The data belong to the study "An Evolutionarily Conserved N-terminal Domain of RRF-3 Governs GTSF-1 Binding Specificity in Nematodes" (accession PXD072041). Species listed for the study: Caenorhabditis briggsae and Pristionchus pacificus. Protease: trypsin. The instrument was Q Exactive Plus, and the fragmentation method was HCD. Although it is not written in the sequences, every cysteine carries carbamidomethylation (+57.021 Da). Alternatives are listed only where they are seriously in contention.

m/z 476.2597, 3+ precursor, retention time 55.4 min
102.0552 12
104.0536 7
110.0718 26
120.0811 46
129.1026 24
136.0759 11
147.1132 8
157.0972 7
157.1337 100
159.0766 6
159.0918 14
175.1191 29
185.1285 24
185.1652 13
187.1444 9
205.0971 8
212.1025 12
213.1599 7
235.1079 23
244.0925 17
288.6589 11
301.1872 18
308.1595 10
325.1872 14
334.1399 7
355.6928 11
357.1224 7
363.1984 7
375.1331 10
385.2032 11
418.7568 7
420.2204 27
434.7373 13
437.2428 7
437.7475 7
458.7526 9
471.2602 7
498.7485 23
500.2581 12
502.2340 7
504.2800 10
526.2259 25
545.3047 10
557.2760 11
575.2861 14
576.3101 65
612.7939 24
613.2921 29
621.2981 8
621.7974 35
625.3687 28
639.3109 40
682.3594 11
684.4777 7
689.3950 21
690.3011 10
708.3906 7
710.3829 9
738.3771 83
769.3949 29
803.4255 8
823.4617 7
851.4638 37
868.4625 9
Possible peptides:
1. SSVHDIVLVGGSTR 0.99
Chemical formula: C60H103N19O21; Calculated monoisotopic mass: 1425.7576 Da; Precursor mass error: -0.2 ppm; Matched intensity: 34%; Residues whose order the peaks leave open: S1-D5, V9-G10, S12-T13
Fragment annotation: 175.1191 [y1] | 363.1984 [y3] | 420.2204 [y4] | 576.3101 [y6] | 288.6589 [y6^2] | 689.3950 [y7] | 526.2259 [b5] | 639.3109 [b6] | 738.3771 [b7] | 851.4638 [b8] | 504.2800 [b10^2] | 621.2981 [b6-18] | 710.3829 [a7] | 110.0718 [imm. H]